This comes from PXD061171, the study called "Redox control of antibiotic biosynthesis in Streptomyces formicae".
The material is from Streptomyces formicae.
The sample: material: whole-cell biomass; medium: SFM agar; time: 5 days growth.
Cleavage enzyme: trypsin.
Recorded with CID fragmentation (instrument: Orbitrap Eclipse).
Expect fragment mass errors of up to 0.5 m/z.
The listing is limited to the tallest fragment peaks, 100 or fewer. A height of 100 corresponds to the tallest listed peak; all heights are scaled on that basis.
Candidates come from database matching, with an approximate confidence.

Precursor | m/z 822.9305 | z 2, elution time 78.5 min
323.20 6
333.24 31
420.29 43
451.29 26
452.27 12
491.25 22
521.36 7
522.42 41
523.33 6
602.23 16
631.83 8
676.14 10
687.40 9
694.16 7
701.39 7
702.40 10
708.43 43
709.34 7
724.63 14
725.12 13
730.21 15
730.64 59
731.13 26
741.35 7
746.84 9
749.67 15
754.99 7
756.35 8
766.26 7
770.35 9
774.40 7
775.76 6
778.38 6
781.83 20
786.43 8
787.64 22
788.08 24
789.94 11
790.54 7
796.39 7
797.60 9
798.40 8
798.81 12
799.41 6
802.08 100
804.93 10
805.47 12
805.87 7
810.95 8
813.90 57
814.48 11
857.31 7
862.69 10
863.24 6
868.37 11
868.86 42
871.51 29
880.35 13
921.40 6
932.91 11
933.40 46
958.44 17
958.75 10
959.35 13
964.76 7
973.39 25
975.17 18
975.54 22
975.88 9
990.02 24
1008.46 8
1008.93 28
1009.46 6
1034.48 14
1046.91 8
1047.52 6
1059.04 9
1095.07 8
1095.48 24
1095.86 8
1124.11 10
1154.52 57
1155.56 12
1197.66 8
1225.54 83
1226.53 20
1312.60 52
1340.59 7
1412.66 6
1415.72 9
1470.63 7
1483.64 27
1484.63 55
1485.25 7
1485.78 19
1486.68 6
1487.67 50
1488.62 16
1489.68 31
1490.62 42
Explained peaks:
y3 333.24
y7 871.51
y8 958.44
y10 1154.52
y11 1225.54
b1 420.29
b2 491.25
b4 687.40
b5 774.40
b6 921.40
b7 1034.48
b8 1197.66
b9 1312.60
b11 1470.63
b5-H2O 756.35
p-H2O++ 813.90
y10 isotope 1155.56
y11 isotope 1226.53
Proposed peptides:
#1 [TMTpro]-DAPVSFIYDASR (0.99)
Modified residues: a TMTpro tag on the N-terminus
Formula: C68[13C]7H114N16[15N]2O23
Calculated monoisotopic mass: 1643.8480 Da
Precursor mass error: -0.9 ppm
Cleavage: one end was not made by the enzyme
Stretches of unproven order: P3-V4, A10-S11